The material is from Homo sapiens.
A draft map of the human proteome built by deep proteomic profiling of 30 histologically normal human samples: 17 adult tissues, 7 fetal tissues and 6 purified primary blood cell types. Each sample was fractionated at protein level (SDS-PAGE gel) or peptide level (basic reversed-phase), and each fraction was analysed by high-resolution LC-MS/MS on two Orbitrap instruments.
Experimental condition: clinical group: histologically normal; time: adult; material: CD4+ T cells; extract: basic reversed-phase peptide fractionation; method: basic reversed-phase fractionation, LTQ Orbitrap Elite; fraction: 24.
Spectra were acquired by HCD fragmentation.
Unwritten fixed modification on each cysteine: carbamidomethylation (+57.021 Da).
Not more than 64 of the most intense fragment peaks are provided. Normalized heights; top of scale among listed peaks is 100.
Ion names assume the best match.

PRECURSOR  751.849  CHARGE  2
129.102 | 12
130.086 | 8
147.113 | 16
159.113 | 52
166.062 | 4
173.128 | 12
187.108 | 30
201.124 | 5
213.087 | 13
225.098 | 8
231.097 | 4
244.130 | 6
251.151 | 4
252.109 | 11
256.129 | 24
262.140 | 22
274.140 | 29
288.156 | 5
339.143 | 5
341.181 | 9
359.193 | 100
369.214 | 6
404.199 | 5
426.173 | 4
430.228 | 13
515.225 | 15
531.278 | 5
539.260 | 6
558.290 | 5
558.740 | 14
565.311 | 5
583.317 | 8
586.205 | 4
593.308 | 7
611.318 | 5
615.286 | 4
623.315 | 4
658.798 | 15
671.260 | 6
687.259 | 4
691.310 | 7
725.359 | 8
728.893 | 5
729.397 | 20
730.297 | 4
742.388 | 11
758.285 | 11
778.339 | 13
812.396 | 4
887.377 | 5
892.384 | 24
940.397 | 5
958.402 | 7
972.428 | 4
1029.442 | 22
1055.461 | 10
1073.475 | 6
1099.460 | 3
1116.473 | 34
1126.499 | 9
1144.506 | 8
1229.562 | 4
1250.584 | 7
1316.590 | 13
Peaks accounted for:
* 147.113 = y1 +K
* 262.140 = y2 +D
* 359.193 = y3 +P
* 430.228 = y4 +A
* 531.278 = y5 +T
* 691.310 = y6 +C
* 778.339 = y7 +S
* 892.384 = y8 +N
* 1029.442 = y9 +H
* 515.225 = y9^2+
* 1116.473 = y10 +S
* 558.740 = y10^2+
* 1229.562 = y11 +I
* 615.286 = y11^2+
* 1316.590 = y12 +S
* 658.798 = y12^2+
* 187.108 = b2 +SV
* 274.140 = b3 +S
* 611.318 = b6 +ISH
* 725.359 = b7 +N
* 812.396 = b8 +S
* 972.428 = b9 +C
* 1073.475 = b10 +T
* 1144.506 = b11 +A
* 129.102 = y1-H2O
* 130.086 = y1-NH3
* 244.130 = y2-H2O
* 341.181 = y3-H2O
* 256.129 = b3-H2O
* 369.214 = b4-H2O
* 593.308 = b6-H2O
* 1055.461 = b10-H2O
* 1126.499 = b11-H2O
* 159.113 = a2
* 583.317 = a6
* 173.128 = internal-SI-CO
* 201.124 = internal-SI
* 213.087 = internal-PD
* 225.098 = internal-SH
* 252.109 = internal-HN
* 288.156 = internal-SIS
* 339.143 = internal-SHN
* 426.173 = internal-SHNS
Top candidate: SVSISHNSCTAPDK
Reliability: 99%
PTMs: only the fixed ones | Theoretical neutral mass: 1501.6831 Da | Protein's organism: Homo sapiens